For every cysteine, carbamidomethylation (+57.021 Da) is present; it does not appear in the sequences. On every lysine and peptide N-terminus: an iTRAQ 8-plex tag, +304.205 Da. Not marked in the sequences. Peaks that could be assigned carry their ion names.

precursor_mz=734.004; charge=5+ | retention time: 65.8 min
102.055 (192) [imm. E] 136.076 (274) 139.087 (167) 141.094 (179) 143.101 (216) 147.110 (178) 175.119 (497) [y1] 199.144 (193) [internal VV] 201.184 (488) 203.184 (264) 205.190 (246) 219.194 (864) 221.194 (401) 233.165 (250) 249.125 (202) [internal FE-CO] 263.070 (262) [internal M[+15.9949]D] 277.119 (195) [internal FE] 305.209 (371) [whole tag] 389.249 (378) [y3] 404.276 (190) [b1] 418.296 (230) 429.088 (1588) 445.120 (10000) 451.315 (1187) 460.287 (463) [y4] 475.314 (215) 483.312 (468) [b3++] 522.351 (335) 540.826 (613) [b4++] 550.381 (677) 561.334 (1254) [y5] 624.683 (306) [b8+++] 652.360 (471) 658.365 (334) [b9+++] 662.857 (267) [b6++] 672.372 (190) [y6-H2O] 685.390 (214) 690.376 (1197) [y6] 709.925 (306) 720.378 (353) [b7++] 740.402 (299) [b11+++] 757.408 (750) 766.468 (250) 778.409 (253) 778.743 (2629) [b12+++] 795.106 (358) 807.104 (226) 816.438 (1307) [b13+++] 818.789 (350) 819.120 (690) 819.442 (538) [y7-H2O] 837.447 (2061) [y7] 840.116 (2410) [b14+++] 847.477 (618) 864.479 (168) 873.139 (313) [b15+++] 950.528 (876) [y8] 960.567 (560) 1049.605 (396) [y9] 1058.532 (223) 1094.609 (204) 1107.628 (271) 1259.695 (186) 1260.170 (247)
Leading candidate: VKEDEDDKTVM[+15.9949]DLAVVLFETATLR (very strong, 99%)
PTMs: oxidation on M11; Explained intensity: 44%; Cleavages seen: 19 of 23; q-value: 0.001; Protein match: Endoplasmin (Hsp90b1, Q66HD0); Neutral mass: 3664.984 Da; Residues whose order the peaks leave open: K2-E3, E5-D6, V10-M11, T22-L23

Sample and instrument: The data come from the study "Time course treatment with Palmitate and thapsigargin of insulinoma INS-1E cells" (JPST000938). The analysed material came from Rattus rattus. Experimental condition: material: INS-1E insulinoma cells; strain: INS-1E. Protease: trypsin. Fragmentation was carried out by HCD, with LTQ Orbitrap Velos as the instrument.